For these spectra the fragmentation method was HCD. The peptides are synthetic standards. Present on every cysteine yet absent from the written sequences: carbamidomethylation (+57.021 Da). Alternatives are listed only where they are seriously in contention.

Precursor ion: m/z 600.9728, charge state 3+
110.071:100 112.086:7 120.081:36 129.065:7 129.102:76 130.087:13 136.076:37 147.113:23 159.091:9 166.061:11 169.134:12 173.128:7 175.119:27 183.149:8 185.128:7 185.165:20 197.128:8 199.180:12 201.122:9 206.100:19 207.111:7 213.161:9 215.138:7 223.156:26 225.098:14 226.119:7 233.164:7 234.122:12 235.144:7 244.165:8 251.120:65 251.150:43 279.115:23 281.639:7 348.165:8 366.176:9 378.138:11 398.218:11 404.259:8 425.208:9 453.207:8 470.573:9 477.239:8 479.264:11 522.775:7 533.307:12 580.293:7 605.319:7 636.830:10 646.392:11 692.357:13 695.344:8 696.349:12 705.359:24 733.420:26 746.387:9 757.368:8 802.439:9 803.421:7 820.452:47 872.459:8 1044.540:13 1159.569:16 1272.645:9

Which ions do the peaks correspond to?
147.113,y1 +K
404.259,y3 +RT
533.307,y4 +E
646.392,y5 +L
733.420,y6 +S
820.452,y7 +S
479.264,y8²⁺ +H
1044.540,y9 +S
522.775,y9²⁺
1159.569,y10 +D
580.293,y10²⁺
1272.645,y11 +L
636.830,y11²⁺
705.359,y12²⁺ +H
470.573,y12³⁺
279.115,b2 +MF
757.368,b6
129.102,y1-H2O
130.087,y1-NH3
802.439,y7-H2O
803.421,y7-NH3
696.349,y12-H2O²⁺
251.120,a2
173.128,int. SL-CO
201.122,int. SL
223.156,int. LH-CO
225.098,int. SH
251.150,int. LH
366.176,int. HLD
398.218,int. FLH
453.207,int. HLDS
110.071,immonium H
112.086,immonium R-NH3
120.081,immonium F

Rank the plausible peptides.
  MFLHLDSHSSLERTK [firm, 99%]